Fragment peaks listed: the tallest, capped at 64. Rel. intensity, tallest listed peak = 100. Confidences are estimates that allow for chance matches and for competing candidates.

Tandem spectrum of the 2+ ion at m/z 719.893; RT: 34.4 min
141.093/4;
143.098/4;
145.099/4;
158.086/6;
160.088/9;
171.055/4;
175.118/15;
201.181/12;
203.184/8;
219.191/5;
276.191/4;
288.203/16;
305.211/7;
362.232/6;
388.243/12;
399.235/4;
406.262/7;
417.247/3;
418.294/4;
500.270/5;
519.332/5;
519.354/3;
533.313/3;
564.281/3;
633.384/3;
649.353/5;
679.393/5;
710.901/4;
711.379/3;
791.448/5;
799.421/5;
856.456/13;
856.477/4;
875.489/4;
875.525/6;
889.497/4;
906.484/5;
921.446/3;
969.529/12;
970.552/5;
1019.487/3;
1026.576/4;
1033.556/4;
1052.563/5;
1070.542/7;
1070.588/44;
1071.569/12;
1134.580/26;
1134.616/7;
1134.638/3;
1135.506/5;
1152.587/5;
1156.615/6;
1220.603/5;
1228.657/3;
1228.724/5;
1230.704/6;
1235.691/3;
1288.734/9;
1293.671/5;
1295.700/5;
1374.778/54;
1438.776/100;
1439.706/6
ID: (itraq8)-TLGGLEM(ox)ELR
Assignment confidence: good, 90%
Mods: an iTRAQ 8-plex tag on the N-terminus and oxidation on M7; Formula: C54[13C]7H107N16[15N]O20S; Share of listed intensity explained: 15%; Bonds covered: 7 of 9; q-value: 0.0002; Protein match: Hypoxia up-regulated protein 1 (Hyou1, Q9JKR6); Organism: Mus musculus; Measured neutral mass: 1437.771 Da; Stretches of unproven order: L5-E6
Interpreted peaks:
175.118,y1
288.203,y2
305.211,intact tag
399.235,y3-H2O
406.262,b1
417.247,y3
519.354,b2
564.281,y4
633.384,b4
710.901,precursor-H2O++
711.379,precursor-NH3++
856.456,y8-CH4SO
875.525,b6

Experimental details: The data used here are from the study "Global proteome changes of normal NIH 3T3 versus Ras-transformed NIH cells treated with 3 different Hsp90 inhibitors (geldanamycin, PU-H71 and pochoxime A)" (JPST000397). Derived from Mus musculus. The sample: material: cultured fibroblast cells; time: 24 h treatment; medium: DMEM with 10% fetal bovine serum; mixed in run: normal NIH-3T3 and Ras-transformed NIH-3T3 cells treated with vehicle (DMSO), geldanamycin, PU-H71 or pochoxime A. The digest was prepared with trypsin. Spectra were acquired on TripleTOF 5600.